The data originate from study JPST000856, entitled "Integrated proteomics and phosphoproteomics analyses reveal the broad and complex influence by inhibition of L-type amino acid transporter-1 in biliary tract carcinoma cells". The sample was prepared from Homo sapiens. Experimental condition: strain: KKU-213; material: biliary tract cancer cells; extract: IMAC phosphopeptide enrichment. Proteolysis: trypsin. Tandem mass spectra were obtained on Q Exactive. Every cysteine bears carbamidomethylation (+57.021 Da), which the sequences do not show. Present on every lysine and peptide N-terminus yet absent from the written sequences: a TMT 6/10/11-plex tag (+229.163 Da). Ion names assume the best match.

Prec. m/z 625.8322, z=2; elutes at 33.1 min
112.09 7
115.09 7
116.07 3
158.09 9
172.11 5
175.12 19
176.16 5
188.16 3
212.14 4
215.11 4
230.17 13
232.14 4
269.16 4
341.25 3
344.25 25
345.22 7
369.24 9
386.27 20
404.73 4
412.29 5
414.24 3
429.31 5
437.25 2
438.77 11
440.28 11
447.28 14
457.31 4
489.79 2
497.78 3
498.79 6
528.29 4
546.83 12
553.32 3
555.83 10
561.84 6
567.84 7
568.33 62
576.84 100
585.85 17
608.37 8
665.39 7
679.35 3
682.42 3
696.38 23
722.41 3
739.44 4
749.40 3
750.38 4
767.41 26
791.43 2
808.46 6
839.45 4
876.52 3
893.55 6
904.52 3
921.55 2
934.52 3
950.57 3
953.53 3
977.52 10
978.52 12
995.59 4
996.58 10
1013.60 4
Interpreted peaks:
175.12  y1 +R
232.14  y2 +G
345.22  y3 +L
386.27  b1 +R
457.31  b2 +A
682.42  b5 +PAG
739.44  b6 +G
158.09  y1-NH3
215.11  y2-NH3
414.24  y4-H3PO4
528.29  y6-H3PO4
696.38  y8-H3PO4
767.41  y9-H3PO4
440.28  b2-NH3
608.37  b4-NH3
665.39  b5-NH3
722.41  b6-NH3
808.46  b7-H3PO4
404.73  b7-H3PO4++
921.55  b8-H3PO4
489.79  b9-H3PO4++
429.31  a2
576.84  p-H3PO4++
112.09  imm R-NH3
230.17  intact tag
Suggested sequence: RAPAGGS[Phospho]LGR (confidence 0.99)
Modifications: phosphorylation on S7
Elemental formula: C46[13C]4H89N17[15N]O17P
Precursor mass error: +0.3 ppm
Bond coverage: 7 of 9
Protein match: Large subunit GTPase 1 homolog (LSG1, Q9H089)
Residues: 5-14
Organism: Homo sapiens
Order taken from the database: P3-G5